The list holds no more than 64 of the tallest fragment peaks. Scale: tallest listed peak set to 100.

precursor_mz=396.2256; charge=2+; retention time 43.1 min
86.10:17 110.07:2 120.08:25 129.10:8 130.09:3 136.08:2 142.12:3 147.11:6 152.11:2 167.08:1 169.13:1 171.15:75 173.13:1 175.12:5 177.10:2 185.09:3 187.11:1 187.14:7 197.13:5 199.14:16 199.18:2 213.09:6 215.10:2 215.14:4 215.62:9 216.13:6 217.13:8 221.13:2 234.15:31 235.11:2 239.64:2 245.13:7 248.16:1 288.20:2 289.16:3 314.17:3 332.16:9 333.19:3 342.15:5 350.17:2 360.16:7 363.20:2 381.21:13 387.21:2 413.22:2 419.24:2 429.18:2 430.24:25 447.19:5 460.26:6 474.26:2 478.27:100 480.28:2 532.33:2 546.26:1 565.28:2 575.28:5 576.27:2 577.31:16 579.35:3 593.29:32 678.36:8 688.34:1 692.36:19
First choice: LTFPTGR - 99%
Mods: none
Theoretical neutral mass: 790.4337 Da
Share of listed intensity explained: 23%
Cleavages seen: 5 of 6
Measured neutral mass: 790.437 Da
Residues the ladder does not order: T5-G6
Fragment matches: y1 at 175.12, y3 at 333.19, y4 at 430.24, y4^2 at 215.62, y5 at 577.31, y5^2 at 289.16, y6 at 678.36, b2 at 215.14, y4-NH3 at 413.22, b2-H2O at 197.13, a2 at 187.14, imm L/I at 86.10, imm F at 120.08
Looks chimeric with: VVDPFSK, 2+, precursor 396.22. Ions: y1 at 147.11, b2 at 199.14, y2 at 234.15, b3 at 314.17, y3 at 381.21, y4 at 478.27, y5 at 593.29, y6 at 692.36

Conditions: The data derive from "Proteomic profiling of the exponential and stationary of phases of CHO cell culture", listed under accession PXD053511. The material is from Cricetulus griseus. Conditions of this sample: strain: CHO-K1GS (non-antibody producing); material: cell pellet; medium: CD FortiCHO with 4 mM L-glutamine; treatment: cycloheximide before harvest; dose: 100 µg/ml for 5 min; time: 96 h (exponential phase). The digesting enzyme was trypsin. How were the spectra acquired? On Orbitrap Eclipse, using HCD.